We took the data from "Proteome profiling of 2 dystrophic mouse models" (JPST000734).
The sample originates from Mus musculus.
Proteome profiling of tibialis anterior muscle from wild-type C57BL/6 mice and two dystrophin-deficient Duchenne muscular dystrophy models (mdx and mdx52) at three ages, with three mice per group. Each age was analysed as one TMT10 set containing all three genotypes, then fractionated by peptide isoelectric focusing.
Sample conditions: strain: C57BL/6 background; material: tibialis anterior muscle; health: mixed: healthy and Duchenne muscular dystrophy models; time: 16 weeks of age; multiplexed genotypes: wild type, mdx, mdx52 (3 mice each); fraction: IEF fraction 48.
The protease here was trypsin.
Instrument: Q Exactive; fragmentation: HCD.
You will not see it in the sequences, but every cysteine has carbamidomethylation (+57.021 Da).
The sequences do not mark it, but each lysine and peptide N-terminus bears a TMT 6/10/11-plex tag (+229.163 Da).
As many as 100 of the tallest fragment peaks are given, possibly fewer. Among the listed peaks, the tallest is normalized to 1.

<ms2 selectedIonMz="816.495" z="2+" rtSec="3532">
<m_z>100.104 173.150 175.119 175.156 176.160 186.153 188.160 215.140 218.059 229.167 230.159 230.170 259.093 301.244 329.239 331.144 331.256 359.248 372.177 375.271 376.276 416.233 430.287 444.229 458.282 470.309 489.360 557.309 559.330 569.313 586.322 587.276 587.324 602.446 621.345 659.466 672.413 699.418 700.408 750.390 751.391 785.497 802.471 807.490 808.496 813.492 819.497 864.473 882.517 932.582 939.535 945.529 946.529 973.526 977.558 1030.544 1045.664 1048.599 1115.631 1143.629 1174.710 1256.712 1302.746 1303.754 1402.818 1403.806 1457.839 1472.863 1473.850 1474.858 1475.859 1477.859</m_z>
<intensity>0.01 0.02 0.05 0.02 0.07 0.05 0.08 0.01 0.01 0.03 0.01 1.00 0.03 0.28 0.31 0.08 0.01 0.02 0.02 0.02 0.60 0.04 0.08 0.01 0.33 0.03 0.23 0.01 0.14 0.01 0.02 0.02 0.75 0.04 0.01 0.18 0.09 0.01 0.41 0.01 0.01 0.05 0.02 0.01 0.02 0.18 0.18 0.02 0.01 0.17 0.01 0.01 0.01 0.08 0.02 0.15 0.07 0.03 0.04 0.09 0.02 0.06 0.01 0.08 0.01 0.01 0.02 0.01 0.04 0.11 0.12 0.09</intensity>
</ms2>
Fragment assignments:
* 218.059 = CG internal
* 230.170 = whole tag
* 259.093 = EE internal
* 301.244 = a1+
* 329.239 = b1+
* 331.144 = ICG internal
* 359.248 = y1-NH3+
* 372.177 = EEI internal
* 376.276 = y1+
* 430.287 = a2+
* 444.229 = IICG internal
* 458.282 = b2+
* 489.360 = y2+
* 559.330 = a3+
* 569.313 = b3-H2O+
* 587.324 = b3+
* 602.446 = y3+
* 659.466 = y4+
* 672.413 = a4+
* 700.408 = b4+
* 785.497 = a5+
* 802.471 = y5-NH3+
* 807.490 = precursor-H2O++
* 813.492 = b5+
* 819.497 = y5+
* 932.582 = y6+
* 945.529 = a6+
* 946.529 = a6+ 13C
* 973.526 = b6+
* 1030.544 = b7+
* 1045.664 = y7+
* 1115.631 = a8+
* 1143.629 = b8+
* 1174.710 = y8+
* 1256.712 = b9+
* 1303.754 = y9+
Peptide: VEEIICGLIK
Posterior probability: 0.99
Mods: only the fixed ones; Chemical formula: C68[13C]8H132N14[15N]2O20S; Theoretical neutral mass: 1630.9734 Da; Explained intensity: 84%; Bond coverage: 9 of 9; Organism: Mus musculus; Order taken from the database: none